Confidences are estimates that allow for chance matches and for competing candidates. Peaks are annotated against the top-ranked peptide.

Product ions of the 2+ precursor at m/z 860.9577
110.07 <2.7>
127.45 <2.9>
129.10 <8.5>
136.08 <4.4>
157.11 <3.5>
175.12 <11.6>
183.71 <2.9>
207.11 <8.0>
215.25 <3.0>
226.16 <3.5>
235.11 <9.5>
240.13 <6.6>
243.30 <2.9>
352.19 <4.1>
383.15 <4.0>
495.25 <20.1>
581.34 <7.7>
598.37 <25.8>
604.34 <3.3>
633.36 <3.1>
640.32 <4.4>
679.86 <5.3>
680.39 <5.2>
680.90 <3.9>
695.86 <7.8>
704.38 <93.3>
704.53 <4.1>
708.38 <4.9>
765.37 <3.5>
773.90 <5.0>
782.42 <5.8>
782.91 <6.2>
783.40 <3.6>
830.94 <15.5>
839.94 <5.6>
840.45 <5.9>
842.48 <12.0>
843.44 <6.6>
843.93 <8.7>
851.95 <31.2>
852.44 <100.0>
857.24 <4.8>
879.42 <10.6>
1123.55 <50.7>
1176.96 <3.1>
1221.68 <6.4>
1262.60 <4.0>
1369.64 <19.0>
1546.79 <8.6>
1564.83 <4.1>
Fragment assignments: y1 +R = 175.12, y8 = 879.42, y10 +PF = 1123.55, y11(2+) +R = 640.32, y12(2+) +K = 704.38, b5 = 598.37, b7 +PF = 842.48, b11 = 1221.68, b13(2+) +HG = 708.38, b14 +M = 1546.79, b14(2+) = 773.90, y1-H2O = 157.11, y12-NH3(2+) = 695.86, b5-NH3 = 581.34, prec-H2O(2+) = 851.95, prec-NH3(2+) = 852.44, immonium H = 110.07
Peptide: ALEKRPFPPGQHGMR
Confidence in the match: 0.99
Modifications: none | Molecular formula: C76H121N25O19S | Monoisotopic mass: 1719.8991 Da | Precursor mass error: +1.0 ppm | Share of listed intensity explained: 66% | Cleavages seen: 7 of 14 | Organism: Akkermansia muciniphila | Measured neutral mass: 1719.901 Da | Order taken from the database: A1-E3, P6-F7, P8-Q11, H12-G13

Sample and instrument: Sample organism: Akkermansia muciniphila ATCC BAA-835. Sample details: strain: MucT (ATCC BAA-835); material: cells; medium: basal medium; treatment: vehicle control; time: 21 h. Digestion protease: trypsin. Fragment spectra were generated by HCD and measured on Orbitrap Exploris 480.